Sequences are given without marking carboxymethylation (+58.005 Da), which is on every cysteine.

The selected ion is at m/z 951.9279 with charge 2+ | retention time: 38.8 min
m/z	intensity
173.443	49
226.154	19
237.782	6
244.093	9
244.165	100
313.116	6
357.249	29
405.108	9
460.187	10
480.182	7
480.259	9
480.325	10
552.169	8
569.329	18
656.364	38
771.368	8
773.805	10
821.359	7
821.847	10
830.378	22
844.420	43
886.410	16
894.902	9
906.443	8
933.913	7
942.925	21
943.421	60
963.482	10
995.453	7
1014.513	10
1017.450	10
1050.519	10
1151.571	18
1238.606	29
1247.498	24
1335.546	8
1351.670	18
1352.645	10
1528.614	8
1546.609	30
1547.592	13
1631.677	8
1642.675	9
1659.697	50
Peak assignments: y2 +PK at 244.165, y3 +L at 357.249, y5 +PD at 569.329, y6 +S at 656.364, y8 +DD at 886.410, y9 +K at 1014.513, y10 +H at 1151.571, y11 +S at 1238.606, y12 +L at 1351.670, y14++ +CF at 830.378, y15++ +E at 894.902, b2 +NE at 244.093, b3 +C at 405.108, b4 +F at 552.169, b8 at 1017.450, b10 +DD at 1247.498, b13 +SPD at 1546.609, b13++ at 773.805, b14 +L at 1659.697, y2-H2O at 226.154, b13-H2O at 1528.614, b14-NH3 at 1642.675, b14-H2O++ at 821.359, b14-NH3++ at 821.847, precursor-H2O++ at 942.925, precursor-NH3++ at 943.421
Interpretation: NECFLSHKDDSPDLPK
Assignment confidence: very strong, 99%
Modified residues: only the fixed ones; Chemical formula: C81H123N21O30S; Error: -2.8 ppm; Share of listed intensity explained: 72%; Bond coverage: 12 of 15; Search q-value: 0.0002; Source protein: Albumin (ALB, P02769); Protein's organism: Bos taurus; Residues whose order the peaks leave open: P12-D13, P15-K16

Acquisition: The analysed material came from Homo sapiens. Conditions of this sample: strain: adipose-derived mesenchymal stromal cells; material: conditioned medium; treatment: none (resting); extract: proteins retained on 3 kDa filter. Digestion of the proteins employed trypsin. The mass spectrometer was Orbitrap Fusion.